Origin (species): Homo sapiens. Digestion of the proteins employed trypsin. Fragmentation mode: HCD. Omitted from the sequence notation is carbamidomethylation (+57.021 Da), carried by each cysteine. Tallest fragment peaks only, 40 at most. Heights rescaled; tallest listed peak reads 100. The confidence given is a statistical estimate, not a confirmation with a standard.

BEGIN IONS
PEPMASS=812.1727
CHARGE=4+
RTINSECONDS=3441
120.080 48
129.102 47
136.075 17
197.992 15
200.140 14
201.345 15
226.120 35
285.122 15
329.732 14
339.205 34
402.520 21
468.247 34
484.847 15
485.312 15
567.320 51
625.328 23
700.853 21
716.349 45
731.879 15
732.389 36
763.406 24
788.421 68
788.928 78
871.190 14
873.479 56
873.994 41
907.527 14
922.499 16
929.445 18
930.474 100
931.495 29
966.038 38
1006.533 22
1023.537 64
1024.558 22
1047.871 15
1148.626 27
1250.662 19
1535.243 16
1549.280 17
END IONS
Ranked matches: {"GVPQIEVTFDIDANGILNVTAADKSTGKENK selected as M+1": "tentative"}
Precursor neutral mass: 3244.662 Da (M+1 peak)
Interpreted peaks:
120.080,immonium F
129.102,a2
339.205,internal-PQI
468.247,internal-PQIE
567.320,internal-PQIEV
625.328,y12++
731.879,y14++
763.406,y7
788.421,y15++
788.928,y15++ iso1
873.479,y17++
966.038,y19++
1006.533,y9
1023.537,y20++